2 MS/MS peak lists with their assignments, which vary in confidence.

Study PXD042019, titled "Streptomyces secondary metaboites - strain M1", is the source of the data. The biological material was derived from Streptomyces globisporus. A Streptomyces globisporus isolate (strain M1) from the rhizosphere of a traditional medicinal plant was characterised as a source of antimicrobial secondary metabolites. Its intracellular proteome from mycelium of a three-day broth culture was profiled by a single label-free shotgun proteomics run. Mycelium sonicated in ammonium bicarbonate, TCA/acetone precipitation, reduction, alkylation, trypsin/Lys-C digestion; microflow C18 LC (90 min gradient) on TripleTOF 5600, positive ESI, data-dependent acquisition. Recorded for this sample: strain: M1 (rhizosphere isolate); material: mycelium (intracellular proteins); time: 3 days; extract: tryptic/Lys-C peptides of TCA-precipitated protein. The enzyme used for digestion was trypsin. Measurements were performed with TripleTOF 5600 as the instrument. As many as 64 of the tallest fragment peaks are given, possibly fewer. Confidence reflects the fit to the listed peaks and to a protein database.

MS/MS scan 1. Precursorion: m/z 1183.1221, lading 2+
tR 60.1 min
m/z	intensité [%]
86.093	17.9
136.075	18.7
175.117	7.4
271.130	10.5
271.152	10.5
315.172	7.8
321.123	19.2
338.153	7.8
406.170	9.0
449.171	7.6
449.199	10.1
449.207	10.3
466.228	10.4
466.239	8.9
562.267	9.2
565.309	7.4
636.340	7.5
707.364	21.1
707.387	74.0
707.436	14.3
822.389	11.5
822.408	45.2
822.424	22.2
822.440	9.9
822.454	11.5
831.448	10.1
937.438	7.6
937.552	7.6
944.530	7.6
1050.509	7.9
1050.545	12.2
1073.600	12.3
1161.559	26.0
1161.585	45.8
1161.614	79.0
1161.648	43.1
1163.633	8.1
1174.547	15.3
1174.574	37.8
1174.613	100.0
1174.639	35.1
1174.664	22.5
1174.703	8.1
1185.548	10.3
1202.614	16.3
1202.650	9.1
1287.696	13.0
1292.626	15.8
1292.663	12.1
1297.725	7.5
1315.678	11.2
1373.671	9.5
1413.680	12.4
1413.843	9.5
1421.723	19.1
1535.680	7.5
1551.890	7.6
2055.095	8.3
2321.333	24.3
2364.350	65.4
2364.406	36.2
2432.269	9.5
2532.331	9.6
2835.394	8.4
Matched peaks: {"imm(Y)": 136.075, "y1": 175.117, "b2": 321.123, "b3": 449.171, "y4-NH3": 449.207, "y4": 466.239, "b4": 562.267, "y5": 565.309, "y6": 636.340, "y7": 707.387, "y8": 822.408, "b6": 831.448, "y9": 937.438, "b7": 944.530, "y10": 1050.509, "precursor-NH3 2+": 1174.613, "b9": 1202.614, "a10": 1287.696, "y12": 1292.663, "b10": 1315.678}
Likeliest peptide: (carb)-YNQLLRIEEILDDAAVYAGR, probability 85%
Calculated monoisotopic mass: 2364.2074 Da | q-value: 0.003 | Protein's organism: Streptomyces globisporus | Residues the ladder does not order: Y1-N2, L5-R6, Y17-G19

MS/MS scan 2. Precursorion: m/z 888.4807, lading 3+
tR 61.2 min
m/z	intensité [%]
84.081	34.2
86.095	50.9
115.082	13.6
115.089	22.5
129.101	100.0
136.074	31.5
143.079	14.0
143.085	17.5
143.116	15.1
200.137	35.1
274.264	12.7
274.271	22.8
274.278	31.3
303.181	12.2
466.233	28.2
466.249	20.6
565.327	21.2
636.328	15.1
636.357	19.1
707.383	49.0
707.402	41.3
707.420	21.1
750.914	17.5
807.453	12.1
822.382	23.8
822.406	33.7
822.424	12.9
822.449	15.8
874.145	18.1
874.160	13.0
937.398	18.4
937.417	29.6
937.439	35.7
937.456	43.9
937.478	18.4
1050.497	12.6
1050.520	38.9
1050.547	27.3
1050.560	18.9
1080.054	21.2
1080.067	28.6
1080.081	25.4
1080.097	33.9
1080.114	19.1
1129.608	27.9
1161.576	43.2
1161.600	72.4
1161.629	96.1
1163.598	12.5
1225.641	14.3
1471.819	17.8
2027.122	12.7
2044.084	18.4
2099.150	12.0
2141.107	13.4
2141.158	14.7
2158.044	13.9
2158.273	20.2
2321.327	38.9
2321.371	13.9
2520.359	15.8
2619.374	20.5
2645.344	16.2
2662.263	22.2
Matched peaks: {"imm(K-NH3)": 84.081, "imm(L/I)": 86.095, "imm(Y)": 136.074, "b1": 143.079, "y3": 303.181, "y4": 466.233, "b9 2+": 565.327, "y6": 636.357, "y7": 707.383, "b12 2+": 750.914, "b13 2+": 807.453, "y8": 822.406, "y9": 937.439, "y10": 1050.520, "y19 2+": 1080.081, "y20 2+": 1161.600, "y11": 1163.598, "y21 2+": 1225.641, "y18-H2O": 2027.122, "b18": 2099.150, "y19-H2O": 2141.158}
Likeliest peptide: (carb)-VAKYNQLLRIEEILDDAAVYAGR, probability 75%